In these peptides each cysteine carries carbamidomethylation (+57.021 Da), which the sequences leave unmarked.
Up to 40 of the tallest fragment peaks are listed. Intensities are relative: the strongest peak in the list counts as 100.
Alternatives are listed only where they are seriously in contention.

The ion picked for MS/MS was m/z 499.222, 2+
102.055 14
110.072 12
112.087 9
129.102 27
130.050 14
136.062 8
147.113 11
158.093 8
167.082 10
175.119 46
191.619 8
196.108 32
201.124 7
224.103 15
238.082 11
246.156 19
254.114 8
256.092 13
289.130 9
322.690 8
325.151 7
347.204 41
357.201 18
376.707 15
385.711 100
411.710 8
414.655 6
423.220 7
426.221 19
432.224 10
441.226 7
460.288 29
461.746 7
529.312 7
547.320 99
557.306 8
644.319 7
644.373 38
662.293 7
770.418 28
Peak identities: 147.113 = y(1); 644.373 = y(6); 322.690 = y(6)^2; 129.102 = y(1)-18; 357.201 = y(7)-98^2; 770.418 = y(8)-98; 385.711 = y(8)-98^2; 256.092 = b(3)-98; 102.055 = a(1)
Proposed sequence: EGS(ph)GLNNVK
Est. probability: 0.99
Runners-up: none in contention
Calculated monoisotopic mass: 996.4277 Da
Bond coverage: 2 of 8
Precursor neutral mass: 996.429 Da
Order taken from the database: E1-S3, G4-V8

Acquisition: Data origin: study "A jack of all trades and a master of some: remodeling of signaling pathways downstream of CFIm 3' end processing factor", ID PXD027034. The material is from Homo sapiens. Conditions of this sample: material: cultured cells (cell line). Note that the instrument was Q Exactive HF.